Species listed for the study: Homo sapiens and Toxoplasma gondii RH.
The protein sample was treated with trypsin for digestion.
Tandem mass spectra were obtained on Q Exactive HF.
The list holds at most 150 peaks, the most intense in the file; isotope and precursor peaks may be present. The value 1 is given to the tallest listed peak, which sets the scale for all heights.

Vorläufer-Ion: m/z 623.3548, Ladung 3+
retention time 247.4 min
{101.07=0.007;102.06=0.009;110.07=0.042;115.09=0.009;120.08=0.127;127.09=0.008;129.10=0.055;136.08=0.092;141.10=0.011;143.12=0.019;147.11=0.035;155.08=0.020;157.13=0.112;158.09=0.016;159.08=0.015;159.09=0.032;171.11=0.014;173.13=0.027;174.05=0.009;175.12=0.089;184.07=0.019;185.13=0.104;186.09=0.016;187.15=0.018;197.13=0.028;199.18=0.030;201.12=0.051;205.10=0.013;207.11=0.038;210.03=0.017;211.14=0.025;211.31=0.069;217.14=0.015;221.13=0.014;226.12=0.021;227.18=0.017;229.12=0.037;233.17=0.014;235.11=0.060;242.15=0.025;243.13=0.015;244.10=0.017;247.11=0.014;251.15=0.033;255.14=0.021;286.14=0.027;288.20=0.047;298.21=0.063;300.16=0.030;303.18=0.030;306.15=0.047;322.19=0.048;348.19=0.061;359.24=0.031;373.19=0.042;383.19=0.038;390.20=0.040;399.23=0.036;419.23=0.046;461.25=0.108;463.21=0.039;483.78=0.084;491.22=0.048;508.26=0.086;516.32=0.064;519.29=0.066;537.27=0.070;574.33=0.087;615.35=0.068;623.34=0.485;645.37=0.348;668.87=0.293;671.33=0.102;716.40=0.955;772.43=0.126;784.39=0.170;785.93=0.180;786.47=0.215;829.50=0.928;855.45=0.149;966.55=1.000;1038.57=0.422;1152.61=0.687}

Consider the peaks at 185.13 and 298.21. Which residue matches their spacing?
The match is leucine or isoleucine (L/I): gap 113.08, residue mass 113.08.

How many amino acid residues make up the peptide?
The peptide has 18 residues.

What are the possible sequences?
ALLAYALDAHLAALASQR [99%]

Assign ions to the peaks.
175.12 (y1); 303.18 (y2); 461.25 (y4); 574.33 (y5); 645.37 (y6); 716.40 (y7); 829.50 (y8); 966.55 (y9); 483.78 (y9(2+)); 519.29 (y10(2+)); 1152.61 (y11); 668.87 (y13(2+)); 785.93 (y15(2+)); 185.13 (b2); 298.21 (b3); 158.09 (y1-NH3); 373.19 (y3-NH3); 157.13 (a2); 159.08 (internal-AS); 199.18 (internal-LL-CO); 201.12 (internal-LD-CO); 207.11 (internal-AY-CO); 227.18 (internal-LL); 229.12 (internal-LD); 235.11 (internal-AY); 251.15 (internal-HL); 300.16 (internal-ALD); 306.15 (internal-AYA); 322.19 (internal-AHL); 348.19 (internal-LAY); 419.23 (internal-LAYA); 101.07 (imm Q); 110.07 (imm H); 136.08 (imm Y)

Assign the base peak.
You are looking at y9 at m/z 966.55, which corresponds to the last 9 residues (HLAALASQR), charge 1+.